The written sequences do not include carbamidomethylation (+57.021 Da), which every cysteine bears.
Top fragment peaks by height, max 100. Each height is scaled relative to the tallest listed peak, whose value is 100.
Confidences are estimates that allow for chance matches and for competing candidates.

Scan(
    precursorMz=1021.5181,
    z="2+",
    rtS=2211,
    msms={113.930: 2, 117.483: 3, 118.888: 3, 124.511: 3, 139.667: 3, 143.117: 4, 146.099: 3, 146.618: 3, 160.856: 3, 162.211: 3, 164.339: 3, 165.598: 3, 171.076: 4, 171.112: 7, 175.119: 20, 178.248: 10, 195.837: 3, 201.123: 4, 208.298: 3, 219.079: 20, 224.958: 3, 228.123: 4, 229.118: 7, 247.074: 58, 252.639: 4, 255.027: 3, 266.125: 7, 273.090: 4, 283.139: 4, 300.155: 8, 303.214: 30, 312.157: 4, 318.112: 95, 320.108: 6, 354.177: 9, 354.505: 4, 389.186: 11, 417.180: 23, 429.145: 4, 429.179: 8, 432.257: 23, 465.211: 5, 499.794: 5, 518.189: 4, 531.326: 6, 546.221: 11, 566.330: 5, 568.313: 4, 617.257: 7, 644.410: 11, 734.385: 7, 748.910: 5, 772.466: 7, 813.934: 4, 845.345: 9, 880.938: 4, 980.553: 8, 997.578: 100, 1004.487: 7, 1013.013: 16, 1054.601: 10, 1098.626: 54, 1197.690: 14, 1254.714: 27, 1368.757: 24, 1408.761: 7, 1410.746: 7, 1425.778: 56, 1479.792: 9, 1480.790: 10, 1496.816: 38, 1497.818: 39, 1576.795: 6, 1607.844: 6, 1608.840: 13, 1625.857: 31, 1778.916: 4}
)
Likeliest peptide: DMAVEAGNGVTPQQLVEKR (prob. 99%)
Formula: C85H144N26O30S | Theoretical neutral mass: 2041.0262 Da | Precursor mass error: -2.2 ppm | Bond coverage: 16 of 18 | Observed mass: 2041.022 Da
Assignments: 175.119 = y1, 303.214 = y2, 432.257 = y3, 531.326 = y4, 644.410 = y5, 772.466 = y6, 997.578 = y8, 1098.626 = y9, 1197.690 = y10, 1254.714 = y11, 1368.757 = y12, 1425.778 = y13, 1496.816 = y14, 748.910 = y14 2+, 1625.857 = y15, 247.074 = b2, 318.112 = b3, 417.180 = b4, 546.221 = b5, 617.257 = b6, 845.345 = b9, 980.553 = y8-NH3, 1408.761 = y13-NH3, 1479.792 = y14-NH3, 1607.844 = y15-H2O, 1608.840 = y15-NH3, 219.079 = a2, 389.186 = a4, 1013.013 = precursor-NH3 2+, 143.117 = internal AV-CO, 171.112 = internal AV, 201.123 = internal VT, 229.118 = internal VE, 300.155 = internal AVE, 354.177 = internal PQQ, 566.330 = internal PQQLV, 1480.790 = y14-NH3 13C, 1497.818 = y14 13C

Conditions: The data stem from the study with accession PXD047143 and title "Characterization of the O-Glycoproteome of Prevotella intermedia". Taxonomy: Prevotella intermedia ATCC 25611 = DSM 20706. Experimental condition: strain: ATCC 25611. The protein sample was treated with trypsin for digestion. The instrument in this experiment was Orbitrap Fusion Lumos.